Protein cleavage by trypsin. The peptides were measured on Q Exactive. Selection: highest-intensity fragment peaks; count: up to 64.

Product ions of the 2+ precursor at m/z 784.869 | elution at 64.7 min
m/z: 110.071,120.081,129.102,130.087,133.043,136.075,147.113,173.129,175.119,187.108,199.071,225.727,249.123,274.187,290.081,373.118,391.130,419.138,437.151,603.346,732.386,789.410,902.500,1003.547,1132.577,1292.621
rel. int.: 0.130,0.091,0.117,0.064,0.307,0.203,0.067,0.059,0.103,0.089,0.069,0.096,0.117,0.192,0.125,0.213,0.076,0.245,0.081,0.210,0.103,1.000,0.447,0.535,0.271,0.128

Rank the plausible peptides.
EFC(cam)ETIGEVTEVR - very strong

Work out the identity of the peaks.
789.410 -> y7 | 1003.547 -> y9 | 902.500 -> y8 | 133.043 -> Imm-C(cam) | 1132.577 -> y10 | 419.138 -> b3-H2O | 373.118 -> int(C(cam)ET-H2O) | 603.346 -> y5 | 274.187 -> y2 | 1292.621 -> y11 | 290.081 -> int(C(cam)E) | 249.123 -> a2 | 732.386 -> y6 | 175.119 -> y1 | 120.081 -> Imm-F | 437.151 -> b3 | 391.130 -> int(C(cam)ET)

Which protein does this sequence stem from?
RRM domain-containing protein (A0A3Q7HZC9), residues 43 to 55.

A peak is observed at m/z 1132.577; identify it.
The peak at m/z 1132.577 is y10: the last 10 residues (ETIGEVTEVR), charge 1+.

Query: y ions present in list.
y1, y2, y5, y6, y7, y8, y9, y10 and y11.